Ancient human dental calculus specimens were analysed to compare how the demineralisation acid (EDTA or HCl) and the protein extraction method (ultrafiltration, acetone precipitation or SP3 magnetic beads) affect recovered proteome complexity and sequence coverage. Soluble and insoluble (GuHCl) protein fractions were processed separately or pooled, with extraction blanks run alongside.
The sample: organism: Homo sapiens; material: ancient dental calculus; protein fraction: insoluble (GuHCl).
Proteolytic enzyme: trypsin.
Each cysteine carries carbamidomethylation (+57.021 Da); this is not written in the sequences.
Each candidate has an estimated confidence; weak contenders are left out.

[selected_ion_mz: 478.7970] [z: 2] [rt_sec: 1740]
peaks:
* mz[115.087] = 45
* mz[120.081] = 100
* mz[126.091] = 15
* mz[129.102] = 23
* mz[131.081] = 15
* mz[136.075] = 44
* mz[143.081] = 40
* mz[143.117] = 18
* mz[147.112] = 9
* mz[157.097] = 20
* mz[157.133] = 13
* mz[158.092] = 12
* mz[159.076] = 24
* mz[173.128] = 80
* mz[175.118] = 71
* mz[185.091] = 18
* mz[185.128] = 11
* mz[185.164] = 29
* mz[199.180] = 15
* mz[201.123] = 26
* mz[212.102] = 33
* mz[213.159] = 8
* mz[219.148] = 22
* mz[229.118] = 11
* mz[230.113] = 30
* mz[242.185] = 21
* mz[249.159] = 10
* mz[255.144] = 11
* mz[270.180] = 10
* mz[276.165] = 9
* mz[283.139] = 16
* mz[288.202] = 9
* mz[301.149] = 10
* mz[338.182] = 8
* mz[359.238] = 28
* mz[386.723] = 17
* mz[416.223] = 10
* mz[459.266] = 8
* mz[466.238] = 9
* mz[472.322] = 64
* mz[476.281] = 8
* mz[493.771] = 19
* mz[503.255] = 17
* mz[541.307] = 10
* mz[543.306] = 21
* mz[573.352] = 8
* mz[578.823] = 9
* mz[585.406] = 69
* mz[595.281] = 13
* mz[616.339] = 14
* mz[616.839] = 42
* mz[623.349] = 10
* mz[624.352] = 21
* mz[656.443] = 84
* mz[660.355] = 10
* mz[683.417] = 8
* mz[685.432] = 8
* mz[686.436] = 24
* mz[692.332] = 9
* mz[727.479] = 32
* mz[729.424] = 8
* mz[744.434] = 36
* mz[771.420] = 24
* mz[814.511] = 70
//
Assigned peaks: a(2) = 115.087, b(2) = 143.081, y(1)-NH3 = 158.092, y(1) = 175.118, b(3)-H2O = 212.102, b(3) = 230.113, b(4)-H2O = 283.139, y(2) = 288.202, b(4) = 301.149, y(3) = 359.238, y(4) = 472.322, y(5) = 585.406, y(6) = 656.443, y(7) = 727.479, y(8) = 814.511
ID: AASAALIALR - firm
Chemical formula: C42H77N13O12
Theoretical neutral mass: 955.5815 Da
Mass error: -2.1 ppm
Bonds covered: 8 of 9
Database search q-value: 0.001
Neutral mass: 955.579 Da
Residues whose order the peaks leave open: none